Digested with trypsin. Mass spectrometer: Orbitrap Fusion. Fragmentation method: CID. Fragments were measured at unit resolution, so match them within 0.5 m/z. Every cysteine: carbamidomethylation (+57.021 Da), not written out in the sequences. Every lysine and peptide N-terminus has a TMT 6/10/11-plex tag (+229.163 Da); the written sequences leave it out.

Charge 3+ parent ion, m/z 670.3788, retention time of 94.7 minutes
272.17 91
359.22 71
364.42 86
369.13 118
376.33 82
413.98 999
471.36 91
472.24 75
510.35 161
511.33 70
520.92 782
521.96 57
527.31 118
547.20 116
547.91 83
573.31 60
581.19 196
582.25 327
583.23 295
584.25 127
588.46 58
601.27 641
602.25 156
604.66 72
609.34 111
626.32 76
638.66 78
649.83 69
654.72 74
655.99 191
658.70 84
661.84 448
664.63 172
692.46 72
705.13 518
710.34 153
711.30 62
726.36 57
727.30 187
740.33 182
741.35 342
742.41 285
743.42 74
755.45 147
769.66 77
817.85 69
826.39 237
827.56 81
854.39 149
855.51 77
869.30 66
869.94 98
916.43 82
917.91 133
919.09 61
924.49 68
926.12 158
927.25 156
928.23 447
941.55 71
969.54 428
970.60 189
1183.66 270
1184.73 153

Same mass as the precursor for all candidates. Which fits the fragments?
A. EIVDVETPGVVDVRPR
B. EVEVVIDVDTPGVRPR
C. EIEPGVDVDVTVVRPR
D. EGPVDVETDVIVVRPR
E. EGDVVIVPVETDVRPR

C: EIEPGVDVDVTVVRPR.

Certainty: 0.99
Interpreted peaks: 413.98 (y7(2+)); 520.92 (y9(2+)); 601.27 (b3); 705.13 (y13(2+)); 969.54 (b7); 1183.66 (b9); 970.60 (b7 iso1); 727.30 (y6); 664.63 (prec-H2O(3+)); 510.35 (y4-NH3); 602.25 (b3 iso1); 1184.73 (b9 iso1); 710.34 (y6-NH3); 854.39 (b6); 755.45 (b5); 917.91 (b15(2+)); 527.31 (y4); 609.34 (y5-NH3); 869.94 (b14(2+)); 471.36 (y8(2+)); 272.17 (y2); 364.42 (y6(2+)); 769.66 (y14(2+)); 855.51 (b6 iso1); 626.32 (y5); 692.46 (b11(2+)); 359.22 (b1); 941.55 (y8); 511.33 (y4-NH3 iso1); 924.49 (y8-NH3); 711.30 (y6-NH3 iso1); 573.31 (a3)